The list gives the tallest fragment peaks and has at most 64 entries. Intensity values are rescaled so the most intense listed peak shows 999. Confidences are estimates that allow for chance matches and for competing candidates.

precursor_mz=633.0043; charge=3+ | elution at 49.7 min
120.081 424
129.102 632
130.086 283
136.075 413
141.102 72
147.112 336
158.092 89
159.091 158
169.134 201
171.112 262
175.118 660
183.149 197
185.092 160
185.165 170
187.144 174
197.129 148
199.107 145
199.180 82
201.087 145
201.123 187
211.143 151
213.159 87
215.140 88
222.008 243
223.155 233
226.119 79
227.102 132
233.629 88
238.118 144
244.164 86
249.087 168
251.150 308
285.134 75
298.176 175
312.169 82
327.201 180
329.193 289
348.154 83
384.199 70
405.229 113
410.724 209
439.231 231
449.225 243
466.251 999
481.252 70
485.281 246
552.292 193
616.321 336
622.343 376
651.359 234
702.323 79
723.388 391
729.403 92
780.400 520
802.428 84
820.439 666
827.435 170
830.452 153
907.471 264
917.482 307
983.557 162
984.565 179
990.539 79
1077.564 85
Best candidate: APVHFVEPLSPTGVPGHR, 99%
Mods: none; Formula: C87H133N25O23; Error: -5.0 ppm; Matched intensity: 56%; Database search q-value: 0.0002; Protein: Calmodulin-regulated spectrin-associated protein 1 (Camsap1, A2AHC3); Location: 1060-1077; Precursor neutral mass: 1895.991 Da; Residues the ladder does not order: A1-F5, G13-V14, P15-H17
Fragment ions: F immonium = 120.08; a2 = 141.10; y1-NH3 = 158.09; internal PV-CO = 169.13; internal PT-CO = 171.11; y1 = 175.12; internal PL-CO = 183.15; internal SP = 185.09; internal PV = 197.13; internal PT = 199.11; internal LS = 201.12; internal PL = 211.14; internal EP = 227.10; y4^2 = 233.63; internal HF = 285.13; internal PLS = 298.18; internal VHF = 384.20; y8^2 = 410.72; b8^2 = 439.23; y4-NH3 = 449.23; y4 = 466.25; internal PVHF = 481.25; b5 = 552.29; y6 = 622.34; b6 = 651.36; y7 = 723.39; b7 = 780.40; y8-H2O = 802.43; y8 = 820.44; y9 = 907.47; b9 = 990.54; b10 = 1077.56

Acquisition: Organism of origin: Mus musculus. Sample conditions: material: male germ cells; fraction: fraction 4. Protein digestion was performed with trypsin. Data were collected with HCD fragmentation on Q Exactive HF.